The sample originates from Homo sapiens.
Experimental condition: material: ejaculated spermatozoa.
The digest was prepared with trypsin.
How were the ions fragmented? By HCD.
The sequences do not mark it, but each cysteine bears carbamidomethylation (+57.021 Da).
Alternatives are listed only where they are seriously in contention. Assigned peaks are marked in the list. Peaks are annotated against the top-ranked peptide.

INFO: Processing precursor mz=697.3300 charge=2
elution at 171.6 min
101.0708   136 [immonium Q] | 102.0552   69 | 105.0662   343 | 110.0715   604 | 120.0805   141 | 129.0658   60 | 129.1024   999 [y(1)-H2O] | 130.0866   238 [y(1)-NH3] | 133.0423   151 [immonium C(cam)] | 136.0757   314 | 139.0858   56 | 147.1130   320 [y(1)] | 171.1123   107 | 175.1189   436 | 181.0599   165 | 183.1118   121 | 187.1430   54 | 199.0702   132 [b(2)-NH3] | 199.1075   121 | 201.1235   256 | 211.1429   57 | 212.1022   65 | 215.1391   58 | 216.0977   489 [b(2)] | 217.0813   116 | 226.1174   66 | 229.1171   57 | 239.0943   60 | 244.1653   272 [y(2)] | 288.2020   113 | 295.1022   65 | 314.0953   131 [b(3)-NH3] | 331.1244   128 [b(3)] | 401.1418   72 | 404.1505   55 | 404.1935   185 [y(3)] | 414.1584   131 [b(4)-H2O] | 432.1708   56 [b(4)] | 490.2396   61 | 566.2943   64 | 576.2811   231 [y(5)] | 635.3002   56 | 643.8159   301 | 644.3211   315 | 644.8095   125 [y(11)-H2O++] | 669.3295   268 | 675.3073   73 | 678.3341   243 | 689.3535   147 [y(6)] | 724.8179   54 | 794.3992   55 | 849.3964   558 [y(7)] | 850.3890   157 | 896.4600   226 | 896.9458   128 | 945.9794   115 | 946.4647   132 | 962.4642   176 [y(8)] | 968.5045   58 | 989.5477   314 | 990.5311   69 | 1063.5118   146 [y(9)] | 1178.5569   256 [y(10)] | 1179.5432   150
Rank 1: SQDTICLTACPK
Match confidence: 90%
Modifications: only the fixed ones
Calculated mass: 1392.6377 Da
Precursor mass error: +5.5 ppm
From protein: Cilia- and flagella-associated protein 65 (CFAP65, Q6ZU64)
Position in protein: 1058-1069
Taxon: Homo sapiens
Precursor neutral mass: 1392.645 Da
Residues whose order the peaks leave open: S1-Q2, T8-A9